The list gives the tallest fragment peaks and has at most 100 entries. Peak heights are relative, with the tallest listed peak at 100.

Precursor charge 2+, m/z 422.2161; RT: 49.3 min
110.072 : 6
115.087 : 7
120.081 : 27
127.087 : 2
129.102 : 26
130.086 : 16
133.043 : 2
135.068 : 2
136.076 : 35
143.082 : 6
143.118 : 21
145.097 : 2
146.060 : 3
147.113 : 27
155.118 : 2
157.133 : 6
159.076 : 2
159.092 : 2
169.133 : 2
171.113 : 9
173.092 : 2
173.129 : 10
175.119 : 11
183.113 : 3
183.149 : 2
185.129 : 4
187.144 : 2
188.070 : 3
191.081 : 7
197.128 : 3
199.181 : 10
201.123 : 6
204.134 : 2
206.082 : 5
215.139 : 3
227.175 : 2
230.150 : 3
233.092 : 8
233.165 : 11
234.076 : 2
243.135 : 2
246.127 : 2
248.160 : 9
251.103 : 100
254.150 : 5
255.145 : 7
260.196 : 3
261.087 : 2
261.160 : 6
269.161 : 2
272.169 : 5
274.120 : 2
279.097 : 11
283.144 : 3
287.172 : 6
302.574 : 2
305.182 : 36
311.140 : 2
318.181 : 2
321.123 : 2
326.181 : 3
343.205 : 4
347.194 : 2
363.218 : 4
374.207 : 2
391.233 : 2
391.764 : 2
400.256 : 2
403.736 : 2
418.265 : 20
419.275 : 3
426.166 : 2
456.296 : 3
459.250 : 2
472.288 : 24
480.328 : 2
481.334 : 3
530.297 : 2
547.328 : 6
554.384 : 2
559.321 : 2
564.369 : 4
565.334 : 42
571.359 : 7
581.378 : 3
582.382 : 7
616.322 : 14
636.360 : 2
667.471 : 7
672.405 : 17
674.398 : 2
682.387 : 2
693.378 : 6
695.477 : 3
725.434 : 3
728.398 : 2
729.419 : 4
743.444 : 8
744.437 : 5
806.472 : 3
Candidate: DYFIGTK, very high
Modified residues: none
Molecular formula: C40H58N8O12
Theoretical neutral mass: 842.4174 Da
Cleavages seen: 6 of 6
Source protein: Apolipophorin (GEV33_014302, A0A8J6LD42)
Organism: Tenebrio molitor
Order taken from the database: none
Marked peaks:
- 120.081: immonium F
- 129.102: y_1-H2O+
- 130.086: y_1-NH3+
- 136.076: immonium Y
- 143.118: internal IG-CO
- 147.113: y_1+
- 159.076: internal GT
- 171.113: internal IG
- 201.123: y_4-NH3++
- 230.150: y_2-H2O+
- 233.165: internal FI-CO
- 248.160: y_2+
- 251.103: a_2+
- 261.087: b_2-H2O+
- 261.160: internal FI
- 279.097: b_2+
- 283.144: internal YF-CO
- 287.172: y_3-H2O+
- 305.182: y_3+
- 311.140: internal YF
- 318.181: internal FIG
- 400.256: y_4-H2O+
- 418.265: y_4+
- 426.166: b_3+
- 547.328: y_5-H2O+
- 565.334: y_5+
- 728.398: y_6+

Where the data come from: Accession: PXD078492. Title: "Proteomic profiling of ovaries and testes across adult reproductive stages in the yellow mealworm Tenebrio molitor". Species of origin: Tenebrio molitor. Conditions of this sample: material: ovary; time: 1 days post-eclosion. The digest was prepared with trypsin. Measured on Q Exactive HF (HCD).